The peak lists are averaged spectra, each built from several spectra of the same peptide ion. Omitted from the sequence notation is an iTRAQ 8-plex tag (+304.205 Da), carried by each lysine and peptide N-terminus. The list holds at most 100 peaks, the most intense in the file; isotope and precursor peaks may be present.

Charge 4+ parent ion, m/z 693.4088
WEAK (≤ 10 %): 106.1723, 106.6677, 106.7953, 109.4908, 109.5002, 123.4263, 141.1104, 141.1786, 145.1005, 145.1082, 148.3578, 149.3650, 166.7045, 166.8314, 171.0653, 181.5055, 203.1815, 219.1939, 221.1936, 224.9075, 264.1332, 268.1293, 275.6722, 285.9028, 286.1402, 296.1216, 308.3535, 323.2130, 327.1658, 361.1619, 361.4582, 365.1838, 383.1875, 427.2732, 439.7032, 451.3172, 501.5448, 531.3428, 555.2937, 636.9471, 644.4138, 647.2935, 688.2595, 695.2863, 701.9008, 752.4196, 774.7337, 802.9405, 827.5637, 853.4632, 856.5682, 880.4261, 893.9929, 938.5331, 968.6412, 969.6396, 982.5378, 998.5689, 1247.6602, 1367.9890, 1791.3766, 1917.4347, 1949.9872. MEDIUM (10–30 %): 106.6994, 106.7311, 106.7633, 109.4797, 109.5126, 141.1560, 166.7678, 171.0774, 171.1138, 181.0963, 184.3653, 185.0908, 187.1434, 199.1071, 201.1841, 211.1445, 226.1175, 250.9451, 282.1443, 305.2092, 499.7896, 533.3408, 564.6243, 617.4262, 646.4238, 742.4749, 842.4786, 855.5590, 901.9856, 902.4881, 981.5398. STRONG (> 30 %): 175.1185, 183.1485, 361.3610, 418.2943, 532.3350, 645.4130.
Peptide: LNLPILPTTTIGSFPQTVELRR (almost certain)
Modified residues: only the fixed ones; Elemental formula: C119[13C]7H212N33[15N]O35; Bond coverage: 12 of 21; Stretches of unproven order: I11-F14, P15-R21
Peak annotations:
* 175.12 = y1
* 305.21 = intact tag
* 327.17 = int. PQT
* 418.29 = b1
* 427.27 = y3-17
* 499.79 = y8^2
* 532.34 = b2
* 533.34 = b2+i
* 617.43 = a3
* 645.41 = b3
* 646.42 = b3+i
* 701.90 = y12^2
* 742.47 = b4
* 752.42 = y13^2
* 802.94 = y14^2
* 827.56 = a5
* 853.46 = y15^2
* 855.56 = b5
* 856.57 = b5+i
* 901.99 = y16^2
* 902.49 = y16^2+i
* 968.64 = b6
* 969.64 = b6+i
* 981.54 = y8-17
* 982.54 = y8-17+i
* 998.57 = y8

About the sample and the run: The sample under study is from Arabidopsis thaliana. Fragmentation was carried out by HCD.